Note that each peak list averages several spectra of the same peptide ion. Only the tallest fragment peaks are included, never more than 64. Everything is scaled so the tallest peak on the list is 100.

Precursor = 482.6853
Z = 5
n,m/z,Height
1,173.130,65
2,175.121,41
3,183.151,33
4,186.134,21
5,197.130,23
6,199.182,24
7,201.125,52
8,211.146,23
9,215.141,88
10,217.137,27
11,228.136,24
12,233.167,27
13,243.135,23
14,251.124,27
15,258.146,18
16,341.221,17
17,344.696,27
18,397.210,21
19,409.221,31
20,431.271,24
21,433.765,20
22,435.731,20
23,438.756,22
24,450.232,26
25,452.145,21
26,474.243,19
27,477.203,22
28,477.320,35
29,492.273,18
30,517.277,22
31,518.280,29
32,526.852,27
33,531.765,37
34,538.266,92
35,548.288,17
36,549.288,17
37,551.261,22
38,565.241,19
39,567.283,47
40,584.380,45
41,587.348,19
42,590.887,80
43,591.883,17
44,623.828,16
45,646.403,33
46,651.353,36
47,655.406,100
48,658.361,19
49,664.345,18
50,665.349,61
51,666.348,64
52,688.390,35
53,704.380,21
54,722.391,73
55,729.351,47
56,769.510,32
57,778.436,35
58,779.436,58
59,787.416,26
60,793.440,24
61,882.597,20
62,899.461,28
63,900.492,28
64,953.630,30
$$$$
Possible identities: {"IPPHAALAETVEGAVAIKRPQLK": "good"}
PTMs: none; Monoisotopic mass: 2408.3904 Da; Backbone bonds with an ion: 8 of 22; Residues the ladder does not order: I1-P2, P3-E9, T10-V11, G13-A14, K18-K23
Matched peaks:
mz,ion
183.151,a2
211.146,b2
228.136,internal GAV
474.243,internal PPHAA
477.320,y8^2+
492.273,b10-H2O^2+
526.852,y9^2+
590.887,y11^2+
646.403,y12-H2O^2+
655.406,y12^2+
769.510,y6
882.597,y7
900.492,b9
953.630,y8

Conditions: Taxon: Escherichia coli. The spectra were recorded with HCD fragmentation.